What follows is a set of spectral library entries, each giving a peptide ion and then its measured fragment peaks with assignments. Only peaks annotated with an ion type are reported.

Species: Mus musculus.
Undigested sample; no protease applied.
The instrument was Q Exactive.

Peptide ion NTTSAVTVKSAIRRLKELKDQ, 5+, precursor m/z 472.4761
129.066;3 [y1-H2O] 130.050;5 [y1-NH3] 143.118;5 [int AV-CO] 147.076;8 [y1] 159.077;5 [int SA]
161.092;5 [int TS-CO] 171.076;9 [int TS-H2O] 171.113;2 [int AV] 173.129;6 [int VT-CO] 188.103;8 [a2]
189.087;3 [int TS] 201.124;6 [int VT] 216.098;6 [b2] 244.093;2 [y2-H2O] 262.103;4 [y2]
1456.867;3 [y12] 1567.937;6 [y13-NH3] 1584.959;28 [y13] 1684.023;29 [y14] 1768.058;14 [y15-NH3]
1785.074;100 [y15] 1884.145;42 [y16] 1937.156;7 [y17-H2O] 1955.176;42 [y17] 2024.186;7 [y18-H2O]
2042.210;56 [y18] 2125.248;7 [y19-H2O] 2143.260;8 [y19]
Posterior probability: 0.99